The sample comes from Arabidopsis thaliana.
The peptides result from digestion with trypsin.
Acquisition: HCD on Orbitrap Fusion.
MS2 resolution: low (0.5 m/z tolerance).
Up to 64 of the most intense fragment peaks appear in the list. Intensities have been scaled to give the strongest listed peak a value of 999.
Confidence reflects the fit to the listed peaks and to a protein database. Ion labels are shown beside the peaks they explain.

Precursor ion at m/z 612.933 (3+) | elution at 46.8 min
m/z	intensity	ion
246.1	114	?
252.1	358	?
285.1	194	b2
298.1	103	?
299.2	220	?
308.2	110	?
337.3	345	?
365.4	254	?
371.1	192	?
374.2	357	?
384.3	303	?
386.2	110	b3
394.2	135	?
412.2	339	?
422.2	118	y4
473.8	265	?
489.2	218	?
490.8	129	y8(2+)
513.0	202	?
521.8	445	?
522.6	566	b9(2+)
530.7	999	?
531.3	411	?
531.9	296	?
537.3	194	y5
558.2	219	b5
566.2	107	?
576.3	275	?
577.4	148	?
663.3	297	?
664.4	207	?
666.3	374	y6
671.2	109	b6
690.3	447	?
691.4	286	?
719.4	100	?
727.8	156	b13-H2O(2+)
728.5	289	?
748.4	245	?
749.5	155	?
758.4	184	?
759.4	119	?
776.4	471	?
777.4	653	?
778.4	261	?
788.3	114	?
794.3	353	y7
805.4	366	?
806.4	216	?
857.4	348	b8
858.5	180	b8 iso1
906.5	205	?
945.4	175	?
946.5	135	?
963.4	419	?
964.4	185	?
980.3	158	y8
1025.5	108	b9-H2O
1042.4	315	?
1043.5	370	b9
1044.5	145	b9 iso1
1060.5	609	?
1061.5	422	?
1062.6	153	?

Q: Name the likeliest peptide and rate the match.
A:
#1 FHTGDIGEWQEDGSMK: 0.99